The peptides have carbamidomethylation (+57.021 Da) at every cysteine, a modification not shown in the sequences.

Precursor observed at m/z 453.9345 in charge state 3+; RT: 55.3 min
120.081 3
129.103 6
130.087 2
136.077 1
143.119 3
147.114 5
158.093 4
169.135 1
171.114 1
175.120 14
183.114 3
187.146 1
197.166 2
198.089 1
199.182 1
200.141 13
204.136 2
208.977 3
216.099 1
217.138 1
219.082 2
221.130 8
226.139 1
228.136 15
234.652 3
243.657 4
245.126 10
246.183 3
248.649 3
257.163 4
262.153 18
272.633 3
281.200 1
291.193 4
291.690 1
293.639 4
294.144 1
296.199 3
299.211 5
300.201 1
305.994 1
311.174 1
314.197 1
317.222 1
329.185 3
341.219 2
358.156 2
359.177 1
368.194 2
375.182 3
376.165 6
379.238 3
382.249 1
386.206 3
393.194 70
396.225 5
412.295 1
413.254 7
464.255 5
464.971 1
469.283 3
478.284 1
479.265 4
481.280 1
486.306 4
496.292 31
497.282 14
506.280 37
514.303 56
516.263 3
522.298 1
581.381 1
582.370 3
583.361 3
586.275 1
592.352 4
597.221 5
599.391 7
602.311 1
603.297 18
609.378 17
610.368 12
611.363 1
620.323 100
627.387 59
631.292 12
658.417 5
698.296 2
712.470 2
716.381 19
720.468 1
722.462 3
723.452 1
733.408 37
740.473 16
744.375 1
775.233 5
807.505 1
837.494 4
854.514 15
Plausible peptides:
1. KGINTLINIMSR (prob. 99%)
Modifications: none | Chemical formula: C58H106N18O17S | Protein: Ribonuclease 3 (DROSHA, Q9NRR4) | Protein positions: 940-951 | Organism: Homo sapiens | Residues the ladder does not order: K1-I3
Identified fragments:
143.119  GI-CO internal
158.093  y1-NH3
171.114  GI internal
175.120  y1
198.089  NT-H2O internal
200.141  IN-CO internal
216.099  NT internal
219.082  MS internal
228.136  IN internal
245.126  y2-NH3
248.649  b5-H2O(2+)
262.153  y2
281.200  b3-H2O
299.211  b3
311.174  INT-H2O internal
314.197  b6(2+)
329.185  INT internal
341.219  LIN internal
359.177  NIM internal
375.182  y3-H2O
376.165  y3-NH3
386.206  GINT internal
393.194  y3
396.225  b4-NH3
413.254  b4
486.306  a5
496.292  b5-H2O
506.280  y4
514.303  b5
599.391  a6
602.311  y5-H2O
603.297  y5-NH3
609.378  b6-H2O
620.323  y5
627.387  b6
716.381  y6-NH3
722.462  b7-H2O
723.452  b7-NH3
733.408  y6
740.473  b7
837.494  b8-NH3
854.514  b8

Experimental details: Biological source: Homo sapiens. Proteolysis: trypsin. Fragmentation by HCD.